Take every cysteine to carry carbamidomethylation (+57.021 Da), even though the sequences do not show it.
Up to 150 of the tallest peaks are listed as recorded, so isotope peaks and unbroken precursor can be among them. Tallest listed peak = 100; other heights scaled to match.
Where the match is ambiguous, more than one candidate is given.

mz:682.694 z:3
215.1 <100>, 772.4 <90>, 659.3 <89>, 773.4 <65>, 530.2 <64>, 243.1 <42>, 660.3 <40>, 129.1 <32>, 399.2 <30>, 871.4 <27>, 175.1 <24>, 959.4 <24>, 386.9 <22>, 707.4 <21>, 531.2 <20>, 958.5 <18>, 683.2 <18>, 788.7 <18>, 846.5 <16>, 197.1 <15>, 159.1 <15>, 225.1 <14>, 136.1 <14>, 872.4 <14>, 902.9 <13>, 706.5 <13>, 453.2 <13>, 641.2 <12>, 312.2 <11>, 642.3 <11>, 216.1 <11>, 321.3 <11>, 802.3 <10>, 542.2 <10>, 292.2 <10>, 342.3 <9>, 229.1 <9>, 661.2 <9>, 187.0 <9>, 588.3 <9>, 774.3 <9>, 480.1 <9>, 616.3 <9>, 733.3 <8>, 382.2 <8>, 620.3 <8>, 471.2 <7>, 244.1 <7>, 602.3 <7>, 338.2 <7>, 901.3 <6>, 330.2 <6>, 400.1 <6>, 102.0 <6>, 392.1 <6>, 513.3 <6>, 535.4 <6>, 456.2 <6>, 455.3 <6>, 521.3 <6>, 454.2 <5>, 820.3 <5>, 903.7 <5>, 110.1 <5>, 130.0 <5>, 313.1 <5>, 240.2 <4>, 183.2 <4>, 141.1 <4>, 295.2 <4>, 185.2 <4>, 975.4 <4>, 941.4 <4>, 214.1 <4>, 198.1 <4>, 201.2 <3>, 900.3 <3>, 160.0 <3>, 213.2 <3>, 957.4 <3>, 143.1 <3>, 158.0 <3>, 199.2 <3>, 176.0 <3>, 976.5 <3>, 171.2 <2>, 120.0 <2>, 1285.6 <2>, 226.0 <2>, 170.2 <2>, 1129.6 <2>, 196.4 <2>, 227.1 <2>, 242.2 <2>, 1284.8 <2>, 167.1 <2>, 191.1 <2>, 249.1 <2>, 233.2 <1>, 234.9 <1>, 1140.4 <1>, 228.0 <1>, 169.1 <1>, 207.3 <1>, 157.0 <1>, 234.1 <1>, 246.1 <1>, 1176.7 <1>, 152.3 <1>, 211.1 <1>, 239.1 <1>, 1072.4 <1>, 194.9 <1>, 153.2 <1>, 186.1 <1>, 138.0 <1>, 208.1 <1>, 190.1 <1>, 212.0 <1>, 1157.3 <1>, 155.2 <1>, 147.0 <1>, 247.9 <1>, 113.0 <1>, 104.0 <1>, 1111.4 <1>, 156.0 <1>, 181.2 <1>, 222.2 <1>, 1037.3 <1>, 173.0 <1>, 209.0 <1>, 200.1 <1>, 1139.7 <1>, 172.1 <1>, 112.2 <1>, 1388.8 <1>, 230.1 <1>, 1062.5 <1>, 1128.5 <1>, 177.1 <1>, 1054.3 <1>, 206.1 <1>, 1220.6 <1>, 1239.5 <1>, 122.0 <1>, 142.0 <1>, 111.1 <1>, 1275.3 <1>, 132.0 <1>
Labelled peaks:
y1: 175.1
y2: 312.2
y3: 399.2
y4: 530.2
y5: 659.3
y5++: 330.2
y6: 772.4
y6++: 386.9
y7: 871.4
y8: 958.5
y14++: 788.7
y16++: 902.9
y17++: 959.4
b2: 243.1
b4: 471.2
b9: 975.4
b11++: 588.3
y1-NH3: 158.0
y2-NH3: 295.2
y4-NH3: 513.3
y5-H2O: 641.2
b2-H2O: 225.1
b3-H2O: 338.2
b4-H2O: 453.2
b5-H2O: 616.3
b7-NH3: 802.3
a1: 102.0
a2: 215.1
y3-NH3 or b6++: 382.2
imm H: 110.1
imm Y: 136.1
y3 iso1: 400.1
y4 iso1: 531.2
y5 iso1: 660.3
y7 iso1: 872.4
b9 iso1: 976.5
Candidate peptides: {"ELLDYKGVGISVLEMSHR": "confident"}
Modified residues: none
Cleavages seen: 12 of 17
Measured neutral mass: 2045.060 Da

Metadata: Cell line lysates digested to peptides, analysed on an Orbitrap Fusion Lumos; includes stable isotope labelled and PRM assays; these runs are reprocessed search results. Digestion enzyme: trypsin. The instrument in this experiment was Orbitrap Fusion Lumos. Fragment masses are of low resolution, good to about 0.5 m/z.